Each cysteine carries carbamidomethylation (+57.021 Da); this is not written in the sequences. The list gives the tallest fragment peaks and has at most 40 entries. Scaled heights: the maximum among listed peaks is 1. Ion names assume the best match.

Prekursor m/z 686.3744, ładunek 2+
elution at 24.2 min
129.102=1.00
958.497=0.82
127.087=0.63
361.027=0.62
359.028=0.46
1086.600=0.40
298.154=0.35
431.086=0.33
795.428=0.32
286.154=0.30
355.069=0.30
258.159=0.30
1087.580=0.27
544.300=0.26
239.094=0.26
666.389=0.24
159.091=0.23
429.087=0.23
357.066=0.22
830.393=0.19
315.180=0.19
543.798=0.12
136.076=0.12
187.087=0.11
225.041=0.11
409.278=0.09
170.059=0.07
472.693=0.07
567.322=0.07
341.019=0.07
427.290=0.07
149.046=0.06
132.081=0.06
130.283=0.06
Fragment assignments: 567.322 y4+; 666.389 y5+; 795.428 y6+; 958.497 y7+; 1086.600 y8+; 543.798 y8++; 286.154 b2+; 129.102 y1-H2O+; 258.159 a2+; 136.076 Imm-Y; 159.091 Imm-W
ID: VWKYEVTYRK
Est. probability: 0.99
Mods: none; Monoisotopic mass: 1370.7347 Da; Precursor mass error: -0.3 ppm; Share of listed intensity explained: 44%; Bond coverage: 5 of 9; Protein: Ephrin type-A receptor 2 (EPHA2, P29317); Location: 466-475; Protein's organism: Homo sapiens; Order not shown by the fragments: V1-W2, T7-K10

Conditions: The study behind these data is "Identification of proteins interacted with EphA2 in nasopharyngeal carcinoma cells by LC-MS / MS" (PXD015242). Sample origin: Homo sapiens. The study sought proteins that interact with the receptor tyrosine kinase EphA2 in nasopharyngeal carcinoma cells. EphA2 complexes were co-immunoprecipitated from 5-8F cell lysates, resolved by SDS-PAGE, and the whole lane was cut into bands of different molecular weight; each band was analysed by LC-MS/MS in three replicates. The sample: strain: 5-8F nasopharyngeal carcinoma cell line; material: cell lysate; health: nasopharyngeal carcinoma; extract: anti-EphA2 co-immunoprecipitate, SDS-PAGE in-gel tryptic digest. Enzyme: trypsin. How were the spectra acquired? On Q Exactive, using HCD.